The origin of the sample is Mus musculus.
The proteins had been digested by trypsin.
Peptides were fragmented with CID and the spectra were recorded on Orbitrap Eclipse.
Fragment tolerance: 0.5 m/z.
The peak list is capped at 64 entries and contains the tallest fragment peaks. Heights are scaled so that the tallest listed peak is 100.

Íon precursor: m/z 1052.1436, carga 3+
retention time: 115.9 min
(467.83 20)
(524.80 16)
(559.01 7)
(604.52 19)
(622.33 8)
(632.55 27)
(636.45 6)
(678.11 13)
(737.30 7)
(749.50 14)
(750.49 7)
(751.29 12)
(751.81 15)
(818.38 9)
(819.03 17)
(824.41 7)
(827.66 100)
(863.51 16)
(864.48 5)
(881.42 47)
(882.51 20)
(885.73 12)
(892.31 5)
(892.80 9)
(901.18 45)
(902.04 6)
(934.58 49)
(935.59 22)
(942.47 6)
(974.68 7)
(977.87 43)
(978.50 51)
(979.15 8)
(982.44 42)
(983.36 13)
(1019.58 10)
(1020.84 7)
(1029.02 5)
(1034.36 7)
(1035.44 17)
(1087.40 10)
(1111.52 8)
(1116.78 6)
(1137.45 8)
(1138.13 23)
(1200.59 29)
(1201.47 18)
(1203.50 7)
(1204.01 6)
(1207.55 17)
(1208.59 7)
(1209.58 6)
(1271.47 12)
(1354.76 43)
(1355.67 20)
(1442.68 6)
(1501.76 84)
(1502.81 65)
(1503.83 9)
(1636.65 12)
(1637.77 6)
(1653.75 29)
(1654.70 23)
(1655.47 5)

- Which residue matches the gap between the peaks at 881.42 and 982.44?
  With a residue mass of 101.05, threonine (T) matches the gap of 101.02.

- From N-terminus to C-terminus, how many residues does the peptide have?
  A total of 26 residues.

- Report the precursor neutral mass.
  Subtract 1.00728 from the m/z and multiply the result by 3: 3153.409 Da.

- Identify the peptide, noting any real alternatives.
  [+304.2071]-ESDINAIC[+57.0215]FFPNGNAFATGSDDATC[+57.0215]R, very strong, 99%

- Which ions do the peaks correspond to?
  467.83 b6^2; 604.52 b8^2; 622.33 y5; 678.11 b9^2; 737.30 y6; 749.50 b4; 750.49 b4+i; 818.38 y16-H2O^2; 824.41 y7; 827.66 y16^2; 863.51 b5; 881.42 y8; 882.51 y8+i; 885.73 b13^2; 901.18 y17^2; 934.58 b6; 935.59 b6+i; 942.47 b14^2; 974.68 y18^2; 977.87 b15^2; 982.44 y9; 983.36 y9+i; 1019.58 a7; 1035.44 y10-H2O; 1087.40 b17^2; 1200.59 y11; 1201.47 y11+i; 1203.50 y22^2; 1207.55 b8; 1208.59 b8+i; 1271.47 y12; 1354.76 b9; 1355.67 b9+i; 1442.68 y14; 1501.76 b10; 1502.81 b10+i; 1653.75 y16; 1654.70 y16+i

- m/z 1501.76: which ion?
  The peak at m/z 1501.76 is assigned to b10, which represents the first 10 residues (ESDINAICFF), charge 1+.

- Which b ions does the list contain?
  b4, b5, b6, b8, b9, b10, b13, b14, b15 and b17.

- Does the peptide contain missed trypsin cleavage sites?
  Missed sites: 0.

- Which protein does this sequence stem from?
  Guanine nucleotide-binding protein G(I)/G(S)/G(T) subunit beta-1 (Gnb1, P62874), residues 226 to 251.